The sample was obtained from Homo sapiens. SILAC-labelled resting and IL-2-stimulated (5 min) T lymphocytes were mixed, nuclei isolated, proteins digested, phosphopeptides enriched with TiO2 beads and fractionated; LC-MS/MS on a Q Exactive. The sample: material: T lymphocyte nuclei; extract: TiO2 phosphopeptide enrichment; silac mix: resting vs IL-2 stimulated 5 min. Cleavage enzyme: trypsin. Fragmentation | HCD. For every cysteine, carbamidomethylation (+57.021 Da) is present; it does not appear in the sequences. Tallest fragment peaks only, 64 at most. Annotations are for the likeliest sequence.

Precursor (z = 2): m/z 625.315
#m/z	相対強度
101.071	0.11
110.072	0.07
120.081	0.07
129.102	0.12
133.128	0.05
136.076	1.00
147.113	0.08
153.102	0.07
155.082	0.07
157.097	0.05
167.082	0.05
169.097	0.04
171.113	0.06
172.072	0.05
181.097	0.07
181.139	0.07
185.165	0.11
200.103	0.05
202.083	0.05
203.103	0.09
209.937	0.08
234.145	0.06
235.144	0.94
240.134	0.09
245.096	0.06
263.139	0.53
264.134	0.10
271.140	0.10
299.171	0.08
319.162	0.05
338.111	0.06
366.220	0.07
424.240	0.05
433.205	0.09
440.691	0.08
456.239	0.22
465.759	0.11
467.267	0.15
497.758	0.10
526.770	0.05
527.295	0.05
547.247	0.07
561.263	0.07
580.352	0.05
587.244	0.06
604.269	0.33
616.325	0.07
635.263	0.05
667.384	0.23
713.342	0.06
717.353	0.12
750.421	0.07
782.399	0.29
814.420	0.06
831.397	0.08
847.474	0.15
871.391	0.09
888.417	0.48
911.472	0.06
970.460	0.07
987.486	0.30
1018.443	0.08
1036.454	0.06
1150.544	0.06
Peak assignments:
| m/z | ion |
|---|---|
| 147.11 | y1 +K |
| 319.16 | y3 +GN(+0.98) |
| 433.21 | y4 +N |
| 547.25 | y5 +N |
| 604.27 | y6 +G |
| 717.35 | y7 +L |
| 831.40 | y8 +N |
| 888.42 | y9 +G |
| 987.49 | y10 +V |
| 1150.54 | y11 +Y |
| 263.14 | b2 +VY |
| 129.10 | y1-H2O |
| 587.24 | y6-NH3 |
| 871.39 | y9-NH3 |
| 235.14 | a2 |
| 157.10 | VG internal |
| 171.11 | LG internal |
| 172.07 | GN internal |
| 271.14 | VGN internal |
| 136.08 | imm. Y |
Rank 1: VYVGNLGNNGN(+0.98)K (confidence 0.70) or VYVGNLGNN(+0.98)GNK (confidence 0.25)
The site of the modification is ambiguous.
Protein's organism: Homo sapiens